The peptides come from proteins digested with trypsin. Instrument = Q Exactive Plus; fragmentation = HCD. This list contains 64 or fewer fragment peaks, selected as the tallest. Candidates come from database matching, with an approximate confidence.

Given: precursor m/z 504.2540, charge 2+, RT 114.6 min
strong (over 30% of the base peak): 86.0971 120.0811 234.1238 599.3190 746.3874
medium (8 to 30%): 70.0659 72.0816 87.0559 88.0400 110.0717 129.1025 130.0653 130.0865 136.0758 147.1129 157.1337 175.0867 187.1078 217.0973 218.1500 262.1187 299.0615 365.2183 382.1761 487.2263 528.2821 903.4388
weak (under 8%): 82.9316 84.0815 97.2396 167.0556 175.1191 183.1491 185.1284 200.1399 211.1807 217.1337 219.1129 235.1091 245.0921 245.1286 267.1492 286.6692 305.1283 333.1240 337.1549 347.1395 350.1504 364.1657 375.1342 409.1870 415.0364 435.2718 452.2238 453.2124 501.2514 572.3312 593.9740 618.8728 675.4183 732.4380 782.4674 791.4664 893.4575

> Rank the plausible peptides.
NFFAYFAK
P(correct): 99%

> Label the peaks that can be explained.
immonium K-NH3: 84.08
a1: 87.06
immonium F: 120.08
y1-H2O: 129.10
y1-NH3: 130.09
immonium Y: 136.08
y1: 147.11
y2-H2O: 200.14
y2: 218.15
int. FA: 219.11
a2: 234.12
int. AY: 235.11
b2-NH3: 245.09
b2: 262.12
y3: 365.22
int. FAY: 382.18
b3: 409.19
int. AYFA: 453.21
y4: 528.28
y5: 599.32
y6: 746.39
y7: 893.46

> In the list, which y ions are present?
y1, y2, y3, y4, y5, y6 and y7.

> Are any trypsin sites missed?
Missed cleavages: none.